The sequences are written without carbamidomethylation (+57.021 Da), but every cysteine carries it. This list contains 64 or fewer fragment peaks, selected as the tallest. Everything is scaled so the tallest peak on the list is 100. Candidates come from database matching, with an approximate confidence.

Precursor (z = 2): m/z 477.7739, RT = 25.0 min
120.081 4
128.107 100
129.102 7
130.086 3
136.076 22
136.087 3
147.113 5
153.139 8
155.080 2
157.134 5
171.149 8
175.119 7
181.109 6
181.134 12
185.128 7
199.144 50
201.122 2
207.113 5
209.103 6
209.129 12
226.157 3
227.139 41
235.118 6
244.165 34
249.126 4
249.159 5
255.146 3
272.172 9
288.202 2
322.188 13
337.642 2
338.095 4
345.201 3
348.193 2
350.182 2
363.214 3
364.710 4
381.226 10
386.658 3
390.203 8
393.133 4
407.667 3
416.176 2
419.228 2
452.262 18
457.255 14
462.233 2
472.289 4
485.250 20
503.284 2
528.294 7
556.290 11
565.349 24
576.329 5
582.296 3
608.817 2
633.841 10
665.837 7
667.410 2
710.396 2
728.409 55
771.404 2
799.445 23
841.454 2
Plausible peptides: {"(+42.01)-LAYIAHPK": "80%"}
Peaks accounted for: 128.107 a1+, 129.102 y1-H2O+, 130.086 y1-NH3+, 136.076 Imm-Y, 147.113 y1+, 157.134 internal IA-CO, 181.109 internal AH-CO, 185.128 internal IA, 199.144 a2+, 209.103 internal AH, 209.129 b2-H2O+, 226.157 y2-H2O+, 227.139 b2+, 235.118 internal HP, 244.165 y2+, 322.188 internal IAH, 348.193 internal AYI, 363.214 y3-H2O+, 364.710 y6++, 381.226 y3+, 390.203 b3+, 419.228 internal AYIA, 452.262 y4+, 485.250 internal YIAH, 503.284 b4+, 565.349 y5+, 728.409 y6+, 799.445 y7+

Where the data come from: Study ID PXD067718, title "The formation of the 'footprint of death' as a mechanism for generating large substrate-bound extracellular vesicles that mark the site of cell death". The sample analysed here came from Homo sapiens. Conditions of this sample: strain: A431; treatment: BH3-mimetic cocktail (ABT-737 plus S63845); dose: 2.5 µM ABT-737, 0.5 µM S63845. The protease used was trypsin. Acquisition: HCD on Orbitrap Eclipse.